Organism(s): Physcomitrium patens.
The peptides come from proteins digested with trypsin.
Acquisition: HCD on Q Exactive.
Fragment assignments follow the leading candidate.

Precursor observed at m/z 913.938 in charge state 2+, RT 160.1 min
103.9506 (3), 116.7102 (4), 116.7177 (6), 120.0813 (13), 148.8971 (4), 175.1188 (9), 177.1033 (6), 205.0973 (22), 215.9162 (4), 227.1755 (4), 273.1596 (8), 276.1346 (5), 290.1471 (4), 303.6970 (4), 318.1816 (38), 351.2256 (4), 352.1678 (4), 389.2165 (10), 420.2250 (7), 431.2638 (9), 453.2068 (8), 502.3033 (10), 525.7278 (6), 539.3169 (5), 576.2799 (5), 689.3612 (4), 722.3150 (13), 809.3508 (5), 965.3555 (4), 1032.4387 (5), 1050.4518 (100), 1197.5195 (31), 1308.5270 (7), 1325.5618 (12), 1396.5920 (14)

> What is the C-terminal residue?
Arginine, R.

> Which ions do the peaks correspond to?
y10 (1050.4518) | b3 (318.1816) | y11 (1197.5195) | b2 (205.0973) | F immonium (120.0813) | y6 (722.3150) | y12 (1325.5618) | b5 (502.3033) | y1 (175.1188) | b4 (431.2638) | y3 (453.2068) | a2 (177.1033) | y10++ (525.7278) | internal QF (276.1346) | y10-H2O (1032.4387) | y7 (809.3508) | internal LL (227.1755) | y2 (290.1471)

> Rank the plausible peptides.
GFLLAQFPGSSPGDYDR, very high, 99%

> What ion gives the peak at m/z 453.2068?
The m/z 453.2068 peak is y3, meaning the last 3 residues (YDR), charge 1+.